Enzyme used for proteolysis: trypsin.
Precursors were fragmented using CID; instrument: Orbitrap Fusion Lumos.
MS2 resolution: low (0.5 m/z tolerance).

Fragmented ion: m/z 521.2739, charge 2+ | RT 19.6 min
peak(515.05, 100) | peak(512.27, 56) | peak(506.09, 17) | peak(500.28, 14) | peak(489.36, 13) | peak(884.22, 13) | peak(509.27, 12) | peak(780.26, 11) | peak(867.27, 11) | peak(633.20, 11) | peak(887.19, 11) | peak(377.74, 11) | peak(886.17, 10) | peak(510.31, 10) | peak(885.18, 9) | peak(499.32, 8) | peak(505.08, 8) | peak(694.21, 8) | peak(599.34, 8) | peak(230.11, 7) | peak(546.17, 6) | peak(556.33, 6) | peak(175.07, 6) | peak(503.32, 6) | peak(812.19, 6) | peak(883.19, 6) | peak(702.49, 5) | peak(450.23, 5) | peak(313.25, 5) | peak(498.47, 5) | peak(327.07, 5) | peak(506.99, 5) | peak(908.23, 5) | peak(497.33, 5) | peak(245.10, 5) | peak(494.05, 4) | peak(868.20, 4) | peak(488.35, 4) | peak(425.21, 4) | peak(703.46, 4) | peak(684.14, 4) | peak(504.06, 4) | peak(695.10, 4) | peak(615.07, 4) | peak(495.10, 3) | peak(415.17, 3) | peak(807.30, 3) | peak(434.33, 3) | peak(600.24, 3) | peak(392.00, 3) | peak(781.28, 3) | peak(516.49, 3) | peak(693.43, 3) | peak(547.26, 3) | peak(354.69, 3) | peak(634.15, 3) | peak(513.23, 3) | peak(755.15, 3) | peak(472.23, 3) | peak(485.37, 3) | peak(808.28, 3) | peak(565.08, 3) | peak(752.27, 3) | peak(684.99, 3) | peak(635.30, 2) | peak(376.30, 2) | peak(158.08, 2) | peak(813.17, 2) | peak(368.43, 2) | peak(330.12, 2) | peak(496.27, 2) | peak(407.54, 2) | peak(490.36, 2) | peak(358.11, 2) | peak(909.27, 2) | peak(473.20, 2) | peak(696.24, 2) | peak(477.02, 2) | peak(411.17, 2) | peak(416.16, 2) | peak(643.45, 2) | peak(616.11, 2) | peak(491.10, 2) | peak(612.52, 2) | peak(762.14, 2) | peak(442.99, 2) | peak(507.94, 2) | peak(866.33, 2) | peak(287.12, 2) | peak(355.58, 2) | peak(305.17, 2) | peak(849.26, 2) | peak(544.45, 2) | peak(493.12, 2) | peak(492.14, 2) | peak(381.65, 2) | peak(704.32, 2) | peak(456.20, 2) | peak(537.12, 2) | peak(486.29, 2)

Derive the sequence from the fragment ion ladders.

The precursor's neutral mass is 1040.533 Da, given m/z 521.2739 and charge 2+.

Take a proton (1.007) as the start and read the b series from the N-terminus:
b? 358.11: +357.10 = tentatively Q, or A + G, after taking off the terminal +229.16, order unknown
b? 415.17: +57.06 = G
b? 546.17: +131.00 = M
b? 633.20: +87.03 = S
b? 780.26: +147.06 = F
b? 867.27: +87.01 = S
The last b ion falls 156.26 short of MH+ minus water, which corresponds to R

So far the sequence reads {357.10}GMSFSR, with masses in place of the unread parts.

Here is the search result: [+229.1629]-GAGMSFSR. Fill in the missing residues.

[+229.1629]-GA weighs 357.222, for the gap of 357.10.
Calculated mass 1040.528 Da; observed 1040.533 Da.

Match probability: 99%
Peaks accounted for:
| m/z | ion |
|---|---|
| 175.07 | y1 |
| 330.12 | a2 |
| 358.11 | b2 |
| 415.17 | b3 |
| 512.27 | precursor-18(2+) |
| 546.17 | b4 |
| 547.26 | b4 iso1 |
| 633.20 | b5 |
| 634.15 | b5 iso1 |
| 684.14 | y6 |
| 780.26 | b6 |
| 781.28 | b6 iso1 |
| 867.27 | b7 |
| 868.20 | b7 iso1 |